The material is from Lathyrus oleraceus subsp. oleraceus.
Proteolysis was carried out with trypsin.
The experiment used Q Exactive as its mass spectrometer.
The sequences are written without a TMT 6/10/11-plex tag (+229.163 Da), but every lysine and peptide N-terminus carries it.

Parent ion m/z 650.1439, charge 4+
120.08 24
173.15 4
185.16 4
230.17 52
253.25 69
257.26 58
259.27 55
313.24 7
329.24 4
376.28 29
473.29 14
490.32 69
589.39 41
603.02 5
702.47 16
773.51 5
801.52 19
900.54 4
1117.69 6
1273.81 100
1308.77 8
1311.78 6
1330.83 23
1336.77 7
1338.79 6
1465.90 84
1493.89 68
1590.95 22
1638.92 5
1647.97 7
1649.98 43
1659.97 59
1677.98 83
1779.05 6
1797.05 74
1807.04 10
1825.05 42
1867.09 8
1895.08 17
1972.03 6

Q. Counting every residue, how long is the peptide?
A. 15 amino acid residues.

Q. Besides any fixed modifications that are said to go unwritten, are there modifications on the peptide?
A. No.

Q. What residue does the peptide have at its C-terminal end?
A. Lysine (K).

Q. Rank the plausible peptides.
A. VKDKDGYPSFALVNK
Estimated confidence: very high

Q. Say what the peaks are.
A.
m/z 120.08: imm F
m/z 230.17: whole tag
m/z 329.24: b(1)
m/z 376.28: y(1)
m/z 473.29: y(2)-NH3
m/z 490.32: y(2)
m/z 589.39: y(3)
m/z 702.47: y(4)
m/z 773.51: y(5)
m/z 801.52: b(3)
m/z 1273.81: b(5)
m/z 1330.83: b(6)
m/z 1465.90: a(7)
m/z 1493.89: b(7)
m/z 1590.95: b(8)
m/z 1649.98: a(9)
m/z 1659.97: b(9)-H2O
m/z 1677.98: b(9)
m/z 1797.05: a(10)
m/z 1807.04: b(10)-H2O
m/z 1825.05: b(10)